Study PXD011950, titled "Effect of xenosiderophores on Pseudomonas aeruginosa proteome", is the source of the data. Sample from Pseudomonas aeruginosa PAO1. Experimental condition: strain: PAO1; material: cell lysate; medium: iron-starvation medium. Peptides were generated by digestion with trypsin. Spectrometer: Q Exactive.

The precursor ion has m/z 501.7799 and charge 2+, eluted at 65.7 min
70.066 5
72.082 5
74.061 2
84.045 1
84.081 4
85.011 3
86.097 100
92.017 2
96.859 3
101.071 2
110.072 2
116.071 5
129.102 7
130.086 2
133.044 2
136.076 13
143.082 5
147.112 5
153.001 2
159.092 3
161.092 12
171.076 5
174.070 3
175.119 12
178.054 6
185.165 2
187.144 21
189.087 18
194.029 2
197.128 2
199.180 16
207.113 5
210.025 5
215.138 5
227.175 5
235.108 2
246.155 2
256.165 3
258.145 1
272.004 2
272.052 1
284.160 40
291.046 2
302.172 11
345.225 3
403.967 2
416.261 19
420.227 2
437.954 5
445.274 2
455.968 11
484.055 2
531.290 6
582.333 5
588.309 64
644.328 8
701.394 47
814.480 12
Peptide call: STIIGDAVAR, fairly high
Mods: none
Calculated mass: 1001.5506 Da
Precursor mass error: -5.3 ppm
Protein match: Arginine--tRNA ligase (argS, Q9HUC8)
Location: 140-149
Protein's organism: Pseudomonas aeruginosa
Precursor neutral mass: 1001.545 Da
Order not shown by the fragments: S1-T2
Fragment matches:
- 175.12: y_1
- 246.16: y_2
- 345.23: y_3
- 416.26: y_4
- 531.29: y_5
- 588.31: y_6
- 701.39: y_7
- 814.48: y_8
- 189.09: b_2
- 302.17: b_3
- 171.08: b_2-H2O
- 284.16: b_3-H2O
- 161.09: a_2
- 187.14: internal TI-CO
- 197.13: internal TI-H2O
- 199.18: internal II-CO
- 215.14: internal TI
- 227.18: internal II
- 72.08: immonium V
- 74.06: immonium T
- 86.10: immonium L/I